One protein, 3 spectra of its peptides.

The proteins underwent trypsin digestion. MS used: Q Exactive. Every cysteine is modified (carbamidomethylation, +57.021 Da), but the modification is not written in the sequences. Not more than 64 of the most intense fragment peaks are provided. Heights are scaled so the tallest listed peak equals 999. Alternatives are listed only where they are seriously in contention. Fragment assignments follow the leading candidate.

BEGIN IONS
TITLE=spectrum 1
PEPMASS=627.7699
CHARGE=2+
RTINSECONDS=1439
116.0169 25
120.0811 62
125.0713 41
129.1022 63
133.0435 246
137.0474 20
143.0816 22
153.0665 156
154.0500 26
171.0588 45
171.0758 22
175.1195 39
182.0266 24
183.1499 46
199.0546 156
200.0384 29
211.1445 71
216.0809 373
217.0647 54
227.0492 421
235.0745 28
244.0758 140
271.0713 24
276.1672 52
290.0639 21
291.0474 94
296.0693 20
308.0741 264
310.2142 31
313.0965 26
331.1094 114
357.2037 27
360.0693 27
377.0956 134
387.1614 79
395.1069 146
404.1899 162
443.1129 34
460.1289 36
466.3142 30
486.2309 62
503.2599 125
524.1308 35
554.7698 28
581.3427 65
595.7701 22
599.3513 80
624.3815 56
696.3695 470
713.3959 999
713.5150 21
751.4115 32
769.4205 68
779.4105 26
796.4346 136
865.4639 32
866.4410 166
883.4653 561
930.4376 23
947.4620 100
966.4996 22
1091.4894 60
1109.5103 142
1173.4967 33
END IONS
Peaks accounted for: y3 +RDN at 404.1899, y4 +V at 503.2599, y6 +PL at 713.3959, y6^2 at 357.2037, y8 +SM[Oxidation] at 947.4620, b2 +CM[Oxidation] at 308.0741, b3 +S at 395.1069, y3-NH3 at 387.1614, y4-NH3 at 486.2309, y6-NH3 at 696.3695, y7-CH4SO at 796.4346, y8-CH4SO at 883.4653, y8-NH3 at 930.4376, b2-CH4SO at 244.0758, b2-H2O at 290.0639, b3-CH4SO at 331.1094, b3-H2O at 377.0956, b4-H2O at 524.1308, a1 at 133.0435, precursor-CH4SO^2 at 595.7701, internal PL-CO at 183.1499, internal PL at 211.1445, internal M[Oxidation]S-H2O at 217.0647, internal M[Oxidation]S at 235.0745, internal PLV at 310.2142, internal PLVR at 466.3142, internal PLVRD at 581.3427
Rank 1: CM[Oxidation]SM[Oxidation]PLVRDN - 99%

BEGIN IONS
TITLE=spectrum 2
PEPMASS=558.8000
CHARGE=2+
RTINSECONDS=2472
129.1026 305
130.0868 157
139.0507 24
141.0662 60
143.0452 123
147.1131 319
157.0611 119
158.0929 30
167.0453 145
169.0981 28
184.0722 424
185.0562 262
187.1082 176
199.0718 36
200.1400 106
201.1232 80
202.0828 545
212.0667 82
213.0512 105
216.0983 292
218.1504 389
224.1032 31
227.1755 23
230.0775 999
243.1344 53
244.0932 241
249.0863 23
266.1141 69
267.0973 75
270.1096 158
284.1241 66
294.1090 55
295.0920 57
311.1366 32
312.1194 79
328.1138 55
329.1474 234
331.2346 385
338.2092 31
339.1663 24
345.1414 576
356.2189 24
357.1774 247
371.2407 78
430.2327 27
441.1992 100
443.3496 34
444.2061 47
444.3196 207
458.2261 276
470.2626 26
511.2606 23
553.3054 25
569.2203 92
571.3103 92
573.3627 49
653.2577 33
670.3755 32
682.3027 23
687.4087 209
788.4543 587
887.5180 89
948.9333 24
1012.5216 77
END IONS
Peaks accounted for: y1 +K at 147.1131, y2 +A at 218.1504, y3 +L at 331.2346, y4 +L at 444.3196, y5 +E at 573.3627, y6 +N at 687.4087, y7 +T at 788.4543, y8 +V at 887.5180, b2 +ND at 230.0775, b3 +V at 329.1474, y1-H2O at 129.1026, y1-NH3 at 130.0868, y2-H2O at 200.1400, y2-NH3 at 201.1232, y6-NH3 at 670.3755, b2-H2O at 212.0667, b2-NH3 at 213.0512, b3-H2O at 311.1366, b3-NH3 at 312.1194, a2 at 202.0828, internal TN at 216.0983, internal LL at 227.1755, internal EL at 243.1344, internal NE at 244.0932, internal ELL-H2O at 338.2092, internal NEL-H2O at 339.1663, internal TNE at 345.1414, internal ELL at 356.2189, internal NEL at 357.1774, internal TNEL at 458.2261, internal NELL at 470.2626
Rank 1: NDVTNELLAK - 99%

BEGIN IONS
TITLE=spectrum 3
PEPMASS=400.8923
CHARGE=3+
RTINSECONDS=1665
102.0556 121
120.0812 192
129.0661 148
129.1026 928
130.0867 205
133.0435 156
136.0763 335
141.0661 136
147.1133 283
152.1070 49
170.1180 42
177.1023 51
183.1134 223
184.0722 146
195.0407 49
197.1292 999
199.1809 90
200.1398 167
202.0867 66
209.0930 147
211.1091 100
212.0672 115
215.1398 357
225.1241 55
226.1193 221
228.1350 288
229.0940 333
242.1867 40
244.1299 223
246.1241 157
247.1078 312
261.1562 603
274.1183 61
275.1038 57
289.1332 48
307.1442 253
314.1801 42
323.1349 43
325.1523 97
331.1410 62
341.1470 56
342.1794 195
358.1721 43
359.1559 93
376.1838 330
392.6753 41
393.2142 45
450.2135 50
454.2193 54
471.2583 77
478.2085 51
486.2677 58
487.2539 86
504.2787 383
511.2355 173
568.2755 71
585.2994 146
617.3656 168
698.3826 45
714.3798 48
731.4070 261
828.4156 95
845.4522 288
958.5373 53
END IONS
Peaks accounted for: y1 +K at 147.1133, y2 +N at 261.1562, y3 +D at 376.1838, y4 +K at 504.2787, y5 +I at 617.3656, y6 +N at 731.4070, y7 +N at 845.4522, y8 +L at 958.5373, y1-H2O at 129.1026, y1-NH3 at 130.0867, y2-NH3 at 244.1299, y3-H2O at 358.1721, y3-NH3 at 359.1559, y4-H2O at 486.2677, y4-NH3 at 487.2539, y6-NH3 at 714.3798, y8-NH3^2 at 471.2583, b2-H2O at 225.1241, a1 at 102.0556, a2 at 215.1398, internal LNN at 342.1794
Rank 1: ELLNNIKDNK - 99%

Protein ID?
Arginine deiminase (arcA, A0AA87TEY8, Treponema medium).

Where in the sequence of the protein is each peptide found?
ELLNNIKDNK (106-115), NDVTNELLAK (368-377), CMSMPLVRDN (399-408).

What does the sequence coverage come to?
30/408 residues (7%).